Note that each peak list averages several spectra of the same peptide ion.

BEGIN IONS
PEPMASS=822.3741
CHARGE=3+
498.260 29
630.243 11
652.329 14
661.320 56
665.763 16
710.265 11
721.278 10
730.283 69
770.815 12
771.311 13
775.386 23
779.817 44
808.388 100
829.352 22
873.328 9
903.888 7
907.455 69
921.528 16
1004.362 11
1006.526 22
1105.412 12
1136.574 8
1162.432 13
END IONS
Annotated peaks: y5 498.260, b11(2+) 630.243, y12(2+) 652.329, y6 661.320, b12(2+) 665.763, b6 710.265, b13-18(2+) 721.278, b13(2+) 730.283, b14-18(2+) 770.815, b14-17(2+) 771.311, b14(2+) 779.817, y7 808.388, b15(2+) 829.352, b7 873.328, y8 907.455, b8 1004.362, y9 1006.526, b9 1105.412, b10 1162.432
Top hit: EDDNHVYMTGPAEVVFYGSVVH [99%]
Modifications: none; Elemental formula: C110H157N27O36S; Theoretical neutral mass: 2464.1005 Da; Backbone bonds with an ion: 12 of 21

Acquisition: Material from Zea mays was analysed. These are CID spectra.